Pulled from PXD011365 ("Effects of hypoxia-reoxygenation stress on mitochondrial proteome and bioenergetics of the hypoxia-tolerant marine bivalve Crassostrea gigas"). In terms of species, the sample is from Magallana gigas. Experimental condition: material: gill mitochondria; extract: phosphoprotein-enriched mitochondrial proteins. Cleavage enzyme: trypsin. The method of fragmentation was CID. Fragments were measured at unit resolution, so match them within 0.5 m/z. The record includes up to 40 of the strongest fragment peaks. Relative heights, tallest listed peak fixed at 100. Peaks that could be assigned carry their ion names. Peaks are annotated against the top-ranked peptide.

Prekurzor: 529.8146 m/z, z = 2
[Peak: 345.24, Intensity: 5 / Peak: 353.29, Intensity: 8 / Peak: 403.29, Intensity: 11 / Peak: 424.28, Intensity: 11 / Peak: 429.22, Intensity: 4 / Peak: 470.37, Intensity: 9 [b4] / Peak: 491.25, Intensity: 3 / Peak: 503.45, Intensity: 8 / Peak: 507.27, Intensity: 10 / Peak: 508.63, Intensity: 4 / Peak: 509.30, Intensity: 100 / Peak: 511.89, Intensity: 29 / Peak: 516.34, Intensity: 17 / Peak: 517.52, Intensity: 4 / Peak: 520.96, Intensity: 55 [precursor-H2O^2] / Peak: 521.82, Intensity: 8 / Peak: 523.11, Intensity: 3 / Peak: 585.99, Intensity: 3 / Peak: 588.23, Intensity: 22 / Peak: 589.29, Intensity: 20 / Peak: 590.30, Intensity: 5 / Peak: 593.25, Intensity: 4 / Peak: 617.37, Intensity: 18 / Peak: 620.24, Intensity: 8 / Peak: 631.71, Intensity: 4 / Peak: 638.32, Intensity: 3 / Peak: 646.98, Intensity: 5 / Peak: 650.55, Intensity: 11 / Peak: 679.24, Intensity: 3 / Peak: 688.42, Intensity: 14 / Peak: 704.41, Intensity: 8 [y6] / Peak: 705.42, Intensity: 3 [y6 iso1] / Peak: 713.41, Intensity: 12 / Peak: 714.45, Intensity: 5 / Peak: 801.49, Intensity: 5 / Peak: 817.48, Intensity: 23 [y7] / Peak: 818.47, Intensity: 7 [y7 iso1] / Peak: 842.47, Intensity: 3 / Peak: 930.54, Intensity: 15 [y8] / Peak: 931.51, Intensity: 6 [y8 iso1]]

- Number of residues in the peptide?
  Residue count: 9.

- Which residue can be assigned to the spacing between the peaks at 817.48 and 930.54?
  A residue mass of 113.08, that of leucine or isoleucine (L/I), matches the observed gap of 113.06.

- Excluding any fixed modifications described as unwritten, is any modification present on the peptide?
  No, none to report.

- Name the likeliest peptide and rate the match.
  KIIDSLQNK
Confidence: 0.95

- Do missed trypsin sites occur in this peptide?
  n = 1; after K1.

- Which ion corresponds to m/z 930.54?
  m/z 930.54 is due to y8, that is, the last 8 residues (IIDSLQNK), charge 1+.

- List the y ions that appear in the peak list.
  y6, y7 and y8.